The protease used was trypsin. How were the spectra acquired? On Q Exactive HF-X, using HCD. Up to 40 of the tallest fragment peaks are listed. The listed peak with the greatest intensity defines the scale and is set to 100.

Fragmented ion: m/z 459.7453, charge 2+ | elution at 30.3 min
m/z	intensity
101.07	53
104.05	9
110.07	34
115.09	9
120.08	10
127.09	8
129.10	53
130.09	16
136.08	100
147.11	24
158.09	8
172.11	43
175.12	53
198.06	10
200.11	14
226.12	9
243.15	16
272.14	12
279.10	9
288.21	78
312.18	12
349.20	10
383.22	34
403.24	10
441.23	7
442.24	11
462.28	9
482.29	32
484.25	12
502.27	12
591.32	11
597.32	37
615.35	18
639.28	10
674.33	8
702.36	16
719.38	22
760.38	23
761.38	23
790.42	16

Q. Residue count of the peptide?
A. It has 8 residues.

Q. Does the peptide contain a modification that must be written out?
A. Yes. To report: carbamidomethylation on the N-terminus.

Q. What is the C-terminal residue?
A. Lysine (K)

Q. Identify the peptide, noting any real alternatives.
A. [+57.0215]-AAQELAMK
Confidence: 85%

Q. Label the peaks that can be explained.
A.
m/z 129.10: y1-H2O
m/z 101.07: a1
m/z 172.11: a2
m/z 147.11: y1
m/z 719.38: y6
m/z 130.09: y1-NH3
m/z 790.42: y7
m/z 702.36: y6-NH3
m/z 200.11: b2
m/z 591.32: y5
m/z 349.20: y3
m/z 104.05: Imm-M
m/z 462.28: y4